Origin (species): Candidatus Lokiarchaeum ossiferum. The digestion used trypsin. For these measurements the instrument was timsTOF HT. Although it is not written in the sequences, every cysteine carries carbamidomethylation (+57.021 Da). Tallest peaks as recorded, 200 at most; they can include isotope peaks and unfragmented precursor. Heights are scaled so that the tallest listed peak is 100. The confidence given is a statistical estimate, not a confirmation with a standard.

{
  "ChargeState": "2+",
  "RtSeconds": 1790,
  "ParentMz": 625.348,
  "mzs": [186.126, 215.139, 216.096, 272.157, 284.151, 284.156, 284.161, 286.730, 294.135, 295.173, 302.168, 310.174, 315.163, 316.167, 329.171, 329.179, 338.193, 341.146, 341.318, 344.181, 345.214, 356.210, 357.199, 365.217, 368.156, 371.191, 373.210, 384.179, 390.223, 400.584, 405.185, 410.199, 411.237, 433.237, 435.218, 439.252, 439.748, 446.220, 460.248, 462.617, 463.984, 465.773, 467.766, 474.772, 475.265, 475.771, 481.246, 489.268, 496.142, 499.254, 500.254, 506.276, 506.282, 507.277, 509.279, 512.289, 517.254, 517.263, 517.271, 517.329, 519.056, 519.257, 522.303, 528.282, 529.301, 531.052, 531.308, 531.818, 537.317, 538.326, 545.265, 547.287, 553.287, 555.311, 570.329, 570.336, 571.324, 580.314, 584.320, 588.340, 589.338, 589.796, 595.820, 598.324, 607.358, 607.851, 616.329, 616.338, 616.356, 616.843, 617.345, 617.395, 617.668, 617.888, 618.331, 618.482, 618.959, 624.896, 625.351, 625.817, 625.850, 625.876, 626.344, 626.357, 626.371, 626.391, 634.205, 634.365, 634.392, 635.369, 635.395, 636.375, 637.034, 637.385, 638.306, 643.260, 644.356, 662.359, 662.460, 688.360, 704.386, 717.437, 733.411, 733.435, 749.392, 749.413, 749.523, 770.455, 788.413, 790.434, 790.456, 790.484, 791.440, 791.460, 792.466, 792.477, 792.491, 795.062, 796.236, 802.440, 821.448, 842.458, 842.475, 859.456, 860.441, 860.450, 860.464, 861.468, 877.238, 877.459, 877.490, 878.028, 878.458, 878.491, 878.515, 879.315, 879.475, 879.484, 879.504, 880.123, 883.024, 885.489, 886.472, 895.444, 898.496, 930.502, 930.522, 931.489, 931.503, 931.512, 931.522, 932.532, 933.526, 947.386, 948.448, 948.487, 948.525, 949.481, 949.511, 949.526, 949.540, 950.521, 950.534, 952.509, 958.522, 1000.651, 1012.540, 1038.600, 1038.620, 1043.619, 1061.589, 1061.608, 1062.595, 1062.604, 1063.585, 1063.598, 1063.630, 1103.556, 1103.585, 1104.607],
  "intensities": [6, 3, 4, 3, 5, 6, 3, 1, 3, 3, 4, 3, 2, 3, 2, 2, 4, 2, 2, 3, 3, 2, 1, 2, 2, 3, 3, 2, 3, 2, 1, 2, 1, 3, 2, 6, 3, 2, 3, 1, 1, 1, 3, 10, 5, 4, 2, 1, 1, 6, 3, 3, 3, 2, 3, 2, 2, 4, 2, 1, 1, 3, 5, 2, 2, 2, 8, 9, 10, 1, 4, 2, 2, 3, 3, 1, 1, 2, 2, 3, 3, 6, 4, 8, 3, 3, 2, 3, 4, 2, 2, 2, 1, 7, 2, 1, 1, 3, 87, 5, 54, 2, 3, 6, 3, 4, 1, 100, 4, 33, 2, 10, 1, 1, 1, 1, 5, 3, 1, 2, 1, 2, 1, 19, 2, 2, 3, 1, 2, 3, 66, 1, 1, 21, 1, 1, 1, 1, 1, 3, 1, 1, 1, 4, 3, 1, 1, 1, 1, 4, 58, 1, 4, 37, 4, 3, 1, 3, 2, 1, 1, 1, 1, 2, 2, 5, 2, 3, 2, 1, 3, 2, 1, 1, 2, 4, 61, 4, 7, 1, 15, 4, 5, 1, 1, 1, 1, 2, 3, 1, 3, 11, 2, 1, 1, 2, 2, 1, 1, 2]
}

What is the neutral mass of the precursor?
Neutral mass = 2 × (m/z − 1.00728) = 1248.681 Da.

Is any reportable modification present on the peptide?
None to report.

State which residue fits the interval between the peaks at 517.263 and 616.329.
A difference of 99.066 is observed; it matches valine (V), residue mass 99.068.

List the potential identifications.
STLASGVPSRFK (confidence 0.99)

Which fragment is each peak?
537.317 -> y4 | 634.365 -> y5 | 733.435 -> y6 | 790.456 -> y7 | 877.490 -> y8 | 439.252 -> y8++ | 948.525 -> y9 | 474.772 -> y9++ | 1061.608 -> y10 | 531.308 -> y10++ | 302.168 -> b3 | 373.210 -> b4 | 460.248 -> b5 | 517.263 -> b6 | 616.329 -> b7 | 1103.585 -> b11 | 616.356 -> y5-H2O | 930.502 -> y9-H2O | 931.489 -> y9-NH3 | 522.303 -> y10-H2O++ | 284.161 -> b3-H2O | 499.254 -> b6-H2O | 598.324 -> b7-H2O | 345.214 -> a4 | 489.268 -> a6 | 616.338 -> parent-H2O++ | 625.351 -> parent++ | 215.139 -> int. TL | 216.096 -> int. ASG | 329.179 -> int. LASG | 500.254 -> b6-H2O M+1 | 538.326 -> y4 M+1 | 616.843 -> parent-H2O++ M+1 | 617.345 -> parent-H2O++ M+2 | 625.850 -> parent++ M+1 | 626.357 -> parent++ M+2 | 635.369 -> y5 M+1 | 636.375 -> y5 M+2 | 791.460 -> y7 M+1 | 792.466 -> y7 M+2 | 878.491 -> y8 M+1 | 931.503 -> y9-H2O M+1 | 949.526 -> y9 M+1 | 1062.604 -> y10 M+1